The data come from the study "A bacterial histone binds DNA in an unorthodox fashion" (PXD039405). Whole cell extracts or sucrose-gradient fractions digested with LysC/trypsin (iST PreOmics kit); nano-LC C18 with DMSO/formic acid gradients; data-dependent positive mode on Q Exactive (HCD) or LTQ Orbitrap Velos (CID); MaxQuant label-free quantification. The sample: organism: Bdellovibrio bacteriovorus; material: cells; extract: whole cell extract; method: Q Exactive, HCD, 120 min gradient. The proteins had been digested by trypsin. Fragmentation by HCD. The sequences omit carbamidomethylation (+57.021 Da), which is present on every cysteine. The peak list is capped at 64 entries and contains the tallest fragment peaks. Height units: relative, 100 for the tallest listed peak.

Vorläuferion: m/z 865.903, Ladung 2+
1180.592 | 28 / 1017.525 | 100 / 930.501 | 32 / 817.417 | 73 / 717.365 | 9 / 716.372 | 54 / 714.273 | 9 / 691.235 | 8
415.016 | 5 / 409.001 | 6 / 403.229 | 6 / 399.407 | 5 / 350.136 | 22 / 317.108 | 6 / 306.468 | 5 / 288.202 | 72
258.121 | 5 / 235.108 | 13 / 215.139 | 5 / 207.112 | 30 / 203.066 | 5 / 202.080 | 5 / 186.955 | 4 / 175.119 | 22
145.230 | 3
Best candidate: SFDSNYSLTGANADIR
Confidence: confident
Modifications: none
Elemental formula: C73H111N21O28
Intensity explained: 90%
Observed mass: 1729.791 Da
Termini: one end was not made by the enzyme
Stretches of unproven order: S1-F2, S4-N5, G10-A13
Peak assignments:
175.119,y1
288.202,y2
403.229,y3
716.372,y7
817.417,y8
930.501,y9
1017.525,y10
1180.592,y11
235.108,b2
350.136,b3
714.273,b6
207.112,a2
203.066,int(DS)
215.139,int(LT)
317.108,int(DSN)